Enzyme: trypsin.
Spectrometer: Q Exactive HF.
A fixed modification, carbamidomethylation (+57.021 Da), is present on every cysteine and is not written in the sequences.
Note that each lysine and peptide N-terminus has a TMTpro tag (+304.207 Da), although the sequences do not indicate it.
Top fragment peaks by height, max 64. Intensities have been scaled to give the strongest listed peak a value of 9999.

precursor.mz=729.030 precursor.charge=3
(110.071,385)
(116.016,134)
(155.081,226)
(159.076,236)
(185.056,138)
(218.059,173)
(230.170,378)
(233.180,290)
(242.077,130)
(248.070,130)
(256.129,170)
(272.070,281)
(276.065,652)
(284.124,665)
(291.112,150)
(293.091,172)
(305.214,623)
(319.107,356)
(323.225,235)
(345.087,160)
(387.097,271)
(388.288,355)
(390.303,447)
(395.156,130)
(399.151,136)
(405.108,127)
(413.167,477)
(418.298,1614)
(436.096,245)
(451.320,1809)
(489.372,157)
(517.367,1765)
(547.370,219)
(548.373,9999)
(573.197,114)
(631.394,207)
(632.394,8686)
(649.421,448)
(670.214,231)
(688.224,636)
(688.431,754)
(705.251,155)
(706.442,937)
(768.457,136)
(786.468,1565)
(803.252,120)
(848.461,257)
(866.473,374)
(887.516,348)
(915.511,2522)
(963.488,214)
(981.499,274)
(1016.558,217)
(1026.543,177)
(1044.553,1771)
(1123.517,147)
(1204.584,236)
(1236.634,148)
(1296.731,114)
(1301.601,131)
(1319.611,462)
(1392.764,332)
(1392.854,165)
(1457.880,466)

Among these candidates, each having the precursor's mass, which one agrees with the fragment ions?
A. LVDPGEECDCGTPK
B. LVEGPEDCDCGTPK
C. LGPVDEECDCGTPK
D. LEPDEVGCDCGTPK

A = LVDPGEECDCGTPK. b and y ions that find a matching peak: 14 for A, 11 for B, 12 for C and 10 for D.

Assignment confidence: 99%
Fragment assignments: y2 = 548.37; b3 = 632.39; b6 = 915.51; y1 = 451.32; b7 = 1044.55; b2 = 517.37; b1 = 418.30; b5 = 786.47; y4 = 706.44; y4-H2O = 688.43; int. PGE = 284.12; int. CD = 276.07; int. PGEECD = 688.22; whole tag = 305.21; int. PGEE = 413.17; b9 = 1319.61; y3 = 649.42; a1 = 390.30; y5 = 866.47; int. CGT = 319.11; a6 = 887.52; y6 = 981.50; int. ECD-H2O = 387.10; y5-H2O = 848.46; int. CDC = 436.10; b8 = 1204.58; int. GT = 159.08; int. PG = 155.08; a7 = 1016.56; y6-H2O = 963.49; b7-H2O = 1026.54; int. CG = 218.06; int. GTP = 256.13; a2 = 489.37; y7-H2O = 1123.52; b5-H2O = 768.46; int. DPGE = 399.15; b9-H2O = 1301.60; int. CD-CO = 248.07; int. ECD = 405.11; int. PGEEC = 573.20